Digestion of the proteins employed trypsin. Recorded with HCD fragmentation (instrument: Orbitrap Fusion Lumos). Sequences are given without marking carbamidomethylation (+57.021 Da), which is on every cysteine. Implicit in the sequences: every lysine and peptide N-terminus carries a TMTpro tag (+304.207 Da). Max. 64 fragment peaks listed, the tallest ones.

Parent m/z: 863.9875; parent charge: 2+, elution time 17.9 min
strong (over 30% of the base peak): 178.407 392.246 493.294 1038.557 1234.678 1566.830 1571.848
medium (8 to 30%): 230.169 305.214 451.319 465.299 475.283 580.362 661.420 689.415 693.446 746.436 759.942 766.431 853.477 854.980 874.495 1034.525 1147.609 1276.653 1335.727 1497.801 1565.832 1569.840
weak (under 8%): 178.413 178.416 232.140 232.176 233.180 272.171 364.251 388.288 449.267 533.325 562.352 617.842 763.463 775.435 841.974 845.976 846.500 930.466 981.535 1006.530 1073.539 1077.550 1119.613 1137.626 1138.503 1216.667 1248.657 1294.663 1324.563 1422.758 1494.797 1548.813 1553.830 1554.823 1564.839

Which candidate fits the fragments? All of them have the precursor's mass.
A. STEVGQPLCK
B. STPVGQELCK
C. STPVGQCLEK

Candidate C. In terms of matched b and y ions, the counts are 8 for A, 14 for B and 18 for C.

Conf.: 99%
Ions assigned: 305.214 whole tag; 364.251 a1; 392.246 b1; 451.319 y1; 465.299 a2; 475.283 b2-H2O; 493.294 b2; 562.352 a3; 580.362 y2; 617.842 y8++; 661.420 a4; 689.415 b4; 693.446 y3; 746.436 b5; 846.500 a6; 853.477 y4; 854.980 parent-H2O++; 874.495 b6; 981.535 y5; 1006.530 a7; 1034.525 b7; 1038.557 y6; 1119.613 y7-H2O; 1137.626 y7; 1147.609 b8; 1216.667 y8-H2O; 1234.678 y8; 1248.657 a9; 1276.653 b9; 1335.727 y9